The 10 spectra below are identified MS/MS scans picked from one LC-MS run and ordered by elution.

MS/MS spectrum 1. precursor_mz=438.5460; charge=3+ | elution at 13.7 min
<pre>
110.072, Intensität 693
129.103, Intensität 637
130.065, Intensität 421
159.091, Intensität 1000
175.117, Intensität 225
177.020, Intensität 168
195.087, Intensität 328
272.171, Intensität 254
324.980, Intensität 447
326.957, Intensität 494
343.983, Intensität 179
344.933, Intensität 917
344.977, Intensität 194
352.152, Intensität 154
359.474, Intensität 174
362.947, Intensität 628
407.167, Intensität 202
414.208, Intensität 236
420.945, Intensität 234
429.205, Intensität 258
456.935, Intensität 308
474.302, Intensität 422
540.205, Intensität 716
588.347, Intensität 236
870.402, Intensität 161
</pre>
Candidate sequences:
1. HGETDWNAQKK | 0.90
Calculated mass: 1312.6160 Da
Share of listed intensity explained: 44%
Bond coverage: 4 of 10
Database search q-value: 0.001
Residues the ladder does not order: H1-G2, E3-D5, A8-K11
Assignments: 474.30 = y4; 588.35 = y5; 195.09 = b2; 540.21 = b5; 129.10 = y1-H2O; 407.17 = b4-H2O; 110.07 = H immonium; 159.09 = W immonium

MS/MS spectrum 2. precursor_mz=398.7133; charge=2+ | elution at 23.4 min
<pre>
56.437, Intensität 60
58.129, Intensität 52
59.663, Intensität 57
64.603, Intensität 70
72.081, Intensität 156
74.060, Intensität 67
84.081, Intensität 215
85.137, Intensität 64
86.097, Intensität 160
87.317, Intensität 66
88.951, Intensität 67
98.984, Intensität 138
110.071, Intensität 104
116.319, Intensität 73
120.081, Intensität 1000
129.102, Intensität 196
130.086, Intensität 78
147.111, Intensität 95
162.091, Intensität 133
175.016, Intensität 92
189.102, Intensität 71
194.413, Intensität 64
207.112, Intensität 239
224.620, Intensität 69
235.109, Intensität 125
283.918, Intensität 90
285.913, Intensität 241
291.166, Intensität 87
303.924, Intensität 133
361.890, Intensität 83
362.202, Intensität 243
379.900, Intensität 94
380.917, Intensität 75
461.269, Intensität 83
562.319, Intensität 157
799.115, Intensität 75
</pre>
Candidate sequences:
1. FSTVAGSK | 0.99
Calculated mass: 795.4127 Da
Share of listed intensity explained: 56%
Bond coverage: 5 of 7
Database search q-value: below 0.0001
Residues the ladder does not order: F1-S2, G6-S7
Assignments: 147.11 = y1; 291.17 = y3; 362.20 = y4; 461.27 = y5; 562.32 = y6; 235.11 = b2; 129.10 = y1-H2O; 130.09 = y1-NH3; 207.11 = a2; 72.08 = V immonium; 74.06 = T immonium; 84.08 = K-NH3 immonium; 120.08 = F immonium

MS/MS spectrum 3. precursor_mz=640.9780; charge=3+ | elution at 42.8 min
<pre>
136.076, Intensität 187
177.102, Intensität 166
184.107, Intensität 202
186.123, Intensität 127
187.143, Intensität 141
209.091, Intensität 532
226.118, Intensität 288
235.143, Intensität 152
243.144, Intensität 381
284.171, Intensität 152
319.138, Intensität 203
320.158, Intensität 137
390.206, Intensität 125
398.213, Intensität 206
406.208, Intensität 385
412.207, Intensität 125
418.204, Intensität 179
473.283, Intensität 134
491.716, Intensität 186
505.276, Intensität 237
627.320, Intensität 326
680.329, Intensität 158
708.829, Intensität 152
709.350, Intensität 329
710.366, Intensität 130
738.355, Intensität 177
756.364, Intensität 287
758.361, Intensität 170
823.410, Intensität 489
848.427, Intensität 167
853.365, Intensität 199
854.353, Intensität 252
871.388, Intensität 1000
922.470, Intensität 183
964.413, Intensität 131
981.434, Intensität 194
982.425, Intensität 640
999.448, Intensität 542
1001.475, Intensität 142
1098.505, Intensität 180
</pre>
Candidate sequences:
1. NKYVGFNVQDETQNHK | 0.99
Calculated mass: 1919.9126 Da
Share of listed intensity explained: 70%
Bond coverage: 10 of 15
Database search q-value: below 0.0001
Residues the ladder does not order: N1-K2, G5-N7, T12-Q13, H15-K16
Assignments: 284.17 = y2; 398.21 = y3; 627.32 = y5; 756.36 = y6; 871.39 = y7; 999.45 = y8; 1098.51 = y9; 708.83 = y12(2+); 758.36 = y13(2+); 243.14 = b2; 406.21 = b3; 505.28 = b4; 823.41 = b7; 412.21 = b7(2+); 922.47 = b8; 738.36 = y6-H2O; 854.35 = y7-NH3; 981.43 = y8-H2O; 982.43 = y8-NH3; 491.72 = y8-NH3(2+); 226.12 = b2-NH3; 319.14 = int. GFN; 320.16 = int. YVG; 136.08 = Y immonium

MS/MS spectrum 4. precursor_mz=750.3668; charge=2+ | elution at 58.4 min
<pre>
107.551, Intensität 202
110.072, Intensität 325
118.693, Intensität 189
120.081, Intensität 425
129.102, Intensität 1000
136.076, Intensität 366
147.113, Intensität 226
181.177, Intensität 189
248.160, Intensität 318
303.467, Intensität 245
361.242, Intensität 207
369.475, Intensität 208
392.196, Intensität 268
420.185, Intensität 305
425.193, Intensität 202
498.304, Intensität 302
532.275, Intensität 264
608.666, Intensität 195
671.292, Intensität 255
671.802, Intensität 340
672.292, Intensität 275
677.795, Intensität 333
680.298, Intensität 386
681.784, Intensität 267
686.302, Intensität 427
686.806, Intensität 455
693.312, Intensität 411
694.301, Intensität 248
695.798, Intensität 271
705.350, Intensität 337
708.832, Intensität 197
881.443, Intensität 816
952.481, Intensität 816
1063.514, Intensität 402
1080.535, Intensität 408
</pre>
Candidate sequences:
1. GASGFQAGYYHLTK | 0.99
Calculated mass: 1498.7205 Da
Share of listed intensity explained: 49%
Bond coverage: 7 of 13
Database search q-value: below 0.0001
Residues the ladder does not order: G1-F5, G8-Y10
Assignments: 147.11 = y1; 248.16 = y2; 361.24 = y3; 498.30 = y4; 881.44 = y7; 952.48 = y8; 1080.54 = y9; 420.19 = b5; 129.10 = y1-H2O; 1063.51 = y9-NH3; 110.07 = H immonium; 120.08 = F immonium; 136.08 = Y immonium

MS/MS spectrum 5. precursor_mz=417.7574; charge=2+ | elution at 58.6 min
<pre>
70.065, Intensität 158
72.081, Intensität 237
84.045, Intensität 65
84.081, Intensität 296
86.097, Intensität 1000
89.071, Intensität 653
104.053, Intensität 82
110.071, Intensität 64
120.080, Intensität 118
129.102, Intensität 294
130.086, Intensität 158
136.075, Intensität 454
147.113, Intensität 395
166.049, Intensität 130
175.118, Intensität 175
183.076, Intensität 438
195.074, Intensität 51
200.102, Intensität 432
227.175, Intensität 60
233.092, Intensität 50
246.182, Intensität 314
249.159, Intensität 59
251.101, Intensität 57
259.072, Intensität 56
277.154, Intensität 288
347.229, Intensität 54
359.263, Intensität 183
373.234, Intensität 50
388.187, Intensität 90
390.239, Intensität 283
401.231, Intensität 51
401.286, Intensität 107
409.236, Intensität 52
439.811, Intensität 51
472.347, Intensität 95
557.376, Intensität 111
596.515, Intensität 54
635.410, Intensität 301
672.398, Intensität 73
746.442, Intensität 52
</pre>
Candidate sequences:
1. AQYLLVK | 0.99
Calculated mass: 833.5011 Da
Share of listed intensity explained: 70%
Bond coverage: 5 of 6
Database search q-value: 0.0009
Residues the ladder does not order: A1-Q2
Assignments: 147.11 = y1; 246.18 = y2; 359.26 = y3; 472.35 = y4; 635.41 = y5; 200.10 = b2; 129.10 = y1-H2O; 130.09 = y1-NH3; 746.44 = y6-NH3; 183.08 = b2-NH3; 227.18 = int. LL; 249.16 = int. YL-CO; 277.15 = int. YL; 390.24 = int. YLL; 72.08 = V immonium; 84.05 = Q-NH3 immonium; 84.08 = K-NH3 immonium; 86.10 = L/I immonium; 136.08 = Y immonium

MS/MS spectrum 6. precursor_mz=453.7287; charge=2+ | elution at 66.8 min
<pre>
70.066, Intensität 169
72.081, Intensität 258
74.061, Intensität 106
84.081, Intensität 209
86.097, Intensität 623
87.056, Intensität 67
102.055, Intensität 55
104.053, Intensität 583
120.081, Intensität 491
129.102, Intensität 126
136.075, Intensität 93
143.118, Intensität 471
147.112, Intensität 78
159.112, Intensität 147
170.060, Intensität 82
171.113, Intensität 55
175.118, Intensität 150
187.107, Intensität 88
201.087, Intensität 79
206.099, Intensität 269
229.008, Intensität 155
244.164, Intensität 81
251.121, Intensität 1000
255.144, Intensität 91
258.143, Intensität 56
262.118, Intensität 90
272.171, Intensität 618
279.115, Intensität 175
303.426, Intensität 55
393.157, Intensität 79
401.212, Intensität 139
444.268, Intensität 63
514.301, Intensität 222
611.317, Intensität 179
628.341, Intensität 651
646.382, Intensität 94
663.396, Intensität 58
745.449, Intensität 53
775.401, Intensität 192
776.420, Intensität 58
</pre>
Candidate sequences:
1. MFNIEPR | 0.99
Calculated mass: 905.4429 Da
Share of listed intensity explained: 67%
Bond coverage: 6 of 6
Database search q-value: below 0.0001
Residues the ladder does not order: none
Assignments: 175.12 = y1; 272.17 = y2; 401.21 = y3; 514.30 = y4; 628.34 = y5; 775.40 = y6; 279.12 = b2; 393.16 = b3; 255.14 = y2-NH3; 611.32 = y5-NH3; 251.12 = a2; 262.12 = int. FN; 70.07 = P immonium; 86.10 = L/I immonium; 87.06 = N immonium; 102.06 = E immonium; 104.05 = M immonium; 120.08 = F immonium

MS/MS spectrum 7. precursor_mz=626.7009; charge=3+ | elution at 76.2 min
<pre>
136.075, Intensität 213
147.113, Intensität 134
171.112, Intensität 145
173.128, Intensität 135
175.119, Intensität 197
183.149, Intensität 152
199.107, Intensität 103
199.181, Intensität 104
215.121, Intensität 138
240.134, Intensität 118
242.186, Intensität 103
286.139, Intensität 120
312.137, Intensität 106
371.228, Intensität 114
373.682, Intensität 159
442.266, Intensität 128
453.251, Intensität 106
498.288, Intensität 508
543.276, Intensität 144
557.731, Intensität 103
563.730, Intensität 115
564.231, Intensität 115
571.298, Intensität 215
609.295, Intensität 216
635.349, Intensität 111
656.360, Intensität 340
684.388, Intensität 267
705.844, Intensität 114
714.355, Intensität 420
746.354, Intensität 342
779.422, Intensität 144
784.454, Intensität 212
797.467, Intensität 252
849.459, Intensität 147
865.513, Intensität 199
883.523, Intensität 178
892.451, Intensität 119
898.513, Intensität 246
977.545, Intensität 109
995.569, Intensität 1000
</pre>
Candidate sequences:
1. KELGDIKVPTLIMHGVK | 0.99
Calculated mass: 1877.0808 Da
Share of listed intensity explained: 57%
Bond coverage: 10 of 16
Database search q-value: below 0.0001
Residues the ladder does not order: K1-L3, G4-D5, M13-V16
Assignments: 147.11 = y1; 571.30 = y5; 684.39 = y6; 797.47 = y7; 898.51 = y8; 995.57 = y9; 498.29 = y9(2+); 371.23 = b3; 543.28 = b5; 656.36 = b6; 784.45 = b7; 883.52 = b8; 442.27 = b8(2+); 240.13 = b2-H2O; 865.51 = b8-H2O; 171.11 = int. LG; 199.11 = int. PT; 242.19 = int. IK; 286.14 = int. LGD

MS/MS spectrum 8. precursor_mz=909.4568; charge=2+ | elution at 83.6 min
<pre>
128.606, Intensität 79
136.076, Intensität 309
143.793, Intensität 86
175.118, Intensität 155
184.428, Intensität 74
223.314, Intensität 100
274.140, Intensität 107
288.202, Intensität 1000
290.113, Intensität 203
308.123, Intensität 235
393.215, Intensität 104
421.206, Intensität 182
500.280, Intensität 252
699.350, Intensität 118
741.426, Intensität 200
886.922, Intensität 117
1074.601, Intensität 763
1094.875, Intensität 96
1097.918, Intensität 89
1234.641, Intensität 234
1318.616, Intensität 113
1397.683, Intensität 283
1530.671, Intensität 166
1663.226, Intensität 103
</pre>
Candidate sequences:
1. GSYIYC[+57.0215]PVHQLPDIR | 0.99
Calculated mass: 1816.8930 Da
Share of listed intensity explained: 80%
Bond coverage: 8 of 14
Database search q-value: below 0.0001
Residues the ladder does not order: G1-Y3, P7-H9, Q10-L11, P12-D13
Assignments: 175.12 = y1; 288.20 = y2; 500.28 = y4; 741.43 = y6; 1074.60 = y9; 1234.64 = y10; 1397.68 = y11; 699.35 = y11(2+); 308.12 = b3; 421.21 = b4; 1318.62 = b11; 290.11 = b3-H2O; 393.22 = a4; 136.08 = Y immonium

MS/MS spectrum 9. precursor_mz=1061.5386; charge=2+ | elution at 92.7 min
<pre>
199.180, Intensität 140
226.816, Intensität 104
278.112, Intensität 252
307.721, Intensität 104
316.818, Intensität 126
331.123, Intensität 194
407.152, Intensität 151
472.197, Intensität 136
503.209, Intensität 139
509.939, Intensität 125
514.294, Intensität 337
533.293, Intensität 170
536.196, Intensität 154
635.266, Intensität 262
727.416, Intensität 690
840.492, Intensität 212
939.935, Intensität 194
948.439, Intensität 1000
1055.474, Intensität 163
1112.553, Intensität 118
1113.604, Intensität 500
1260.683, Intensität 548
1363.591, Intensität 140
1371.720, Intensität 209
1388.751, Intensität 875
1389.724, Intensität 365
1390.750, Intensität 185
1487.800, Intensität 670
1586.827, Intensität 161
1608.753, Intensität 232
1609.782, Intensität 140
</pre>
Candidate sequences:
1. YNEEVVQFC[+57.0215]LIGRPNVGK | 0.99
Calculated mass: 2121.0677 Da
Share of listed intensity explained: 59%
Bond coverage: 10 of 17
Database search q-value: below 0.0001
Residues the ladder does not order: Y1-N2, C9-L10, G12-R13, P14-K18
Assignments: 514.29 = y5; 727.42 = y7; 840.49 = y8; 1113.60 = y10; 1260.68 = y11; 1388.75 = y12; 1487.80 = y13; 278.11 = b2; 407.15 = b3; 536.20 = b4; 635.27 = b5; 1608.75 = b13; 1371.72 = y12-NH3; 472.20 = int. NEEV

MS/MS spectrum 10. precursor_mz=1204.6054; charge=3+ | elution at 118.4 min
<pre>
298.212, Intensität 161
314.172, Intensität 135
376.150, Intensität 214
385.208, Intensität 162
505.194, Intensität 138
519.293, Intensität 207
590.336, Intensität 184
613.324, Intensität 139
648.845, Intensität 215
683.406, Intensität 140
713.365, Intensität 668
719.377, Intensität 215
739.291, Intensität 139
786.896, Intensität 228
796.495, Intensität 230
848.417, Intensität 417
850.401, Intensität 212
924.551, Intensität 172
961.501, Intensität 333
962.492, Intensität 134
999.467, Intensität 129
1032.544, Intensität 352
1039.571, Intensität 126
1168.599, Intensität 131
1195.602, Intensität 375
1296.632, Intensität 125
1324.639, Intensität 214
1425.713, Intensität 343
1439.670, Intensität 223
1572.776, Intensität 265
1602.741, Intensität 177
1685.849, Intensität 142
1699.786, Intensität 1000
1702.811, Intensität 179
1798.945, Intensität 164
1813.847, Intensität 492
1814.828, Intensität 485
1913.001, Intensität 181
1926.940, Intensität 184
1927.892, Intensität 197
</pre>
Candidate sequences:
1. IAIEAGKIQDEGAEFIINPYDEYAIEEAMQLK | 0.99
Calculated mass: 3610.7753 Da
Share of listed intensity explained: 87%
Bond coverage: 23 of 31
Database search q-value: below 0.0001
Residues the ladder does not order: I1-I3, E4-K7, M29-K32
Assignments: 519.29 = y4; 590.34 = y5; 719.38 = y6; 848.42 = y7; 961.50 = y8; 1032.54 = y9; 1195.60 = y10; 1324.64 = y11; 1439.67 = y12; 1602.74 = y13; 1699.79 = y14; 850.40 = y14(2+); 1813.85 = y15; 1926.94 = y16; 298.21 = b3; 683.41 = b7; 796.50 = b8; 924.55 = b9; 1039.57 = b10; 1168.60 = b11; 613.32 = b12(2+); 648.85 = b13(2+); 1425.71 = b14; 713.37 = b14(2+); 1572.78 = b15; 786.90 = b15(2+); 1685.85 = b16; 1798.95 = b17; 1913.00 = b18; 314.17 = int. AIE; 376.15 = int. PYD; 385.21 = int. AIEA; 505.19 = int. PYDE; 739.29 = int. PYDEYA

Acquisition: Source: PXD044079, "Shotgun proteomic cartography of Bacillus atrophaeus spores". The sample was prepared from Bacillus atrophaeus ATCC 9372. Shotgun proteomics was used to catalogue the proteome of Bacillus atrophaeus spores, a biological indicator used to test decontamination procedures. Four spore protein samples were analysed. Spore proteins briefly migrated on SDS-PAGE, excised as a single band, trypsin digested, and analysed by LC-MS/MS on a Q Exactive HF. Conditions of this sample: strain: ATCC 9372; material: spores; extract: SDS-PAGE single band, trypsin digest. Protein cleavage by trypsin. Acquired on Q Exactive HF.